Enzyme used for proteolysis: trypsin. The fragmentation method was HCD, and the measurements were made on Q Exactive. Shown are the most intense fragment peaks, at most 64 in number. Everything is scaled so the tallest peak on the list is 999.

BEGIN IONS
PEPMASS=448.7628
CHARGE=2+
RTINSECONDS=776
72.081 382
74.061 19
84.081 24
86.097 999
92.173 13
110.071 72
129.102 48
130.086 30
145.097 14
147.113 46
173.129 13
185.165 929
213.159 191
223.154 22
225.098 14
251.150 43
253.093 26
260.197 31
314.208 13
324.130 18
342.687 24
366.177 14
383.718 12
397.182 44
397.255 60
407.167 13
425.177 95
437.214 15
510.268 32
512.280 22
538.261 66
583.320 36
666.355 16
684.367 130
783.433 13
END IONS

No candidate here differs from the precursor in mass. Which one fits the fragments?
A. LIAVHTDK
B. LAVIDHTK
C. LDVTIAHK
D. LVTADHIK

The answer is D, LVTADHIK. Matched b and y ion counts: 2 for A, 2 for B, 2 for C and 10 for D.

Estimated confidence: near certain
Labelled peaks:
72.081	immonium V
74.061	immonium T
84.081	immonium K-NH3
86.097	immonium L/I
110.071	immonium H
129.102	y1-H2O
130.086	y1-NH3
147.113	y1
185.165	a2
213.159	b2
223.154	int(HI-CO)
225.098	int(DH-CO)
251.150	int(HI)
253.093	int(DH)
260.197	y2
314.208	b3
324.130	int(ADH)
342.687	y6^2
366.177	int(DHI)
397.255	y3
425.177	int(TADH)
437.214	int(ADHI)
512.280	y4
583.320	y5
666.355	y6-H2O
684.367	y6
783.433	y7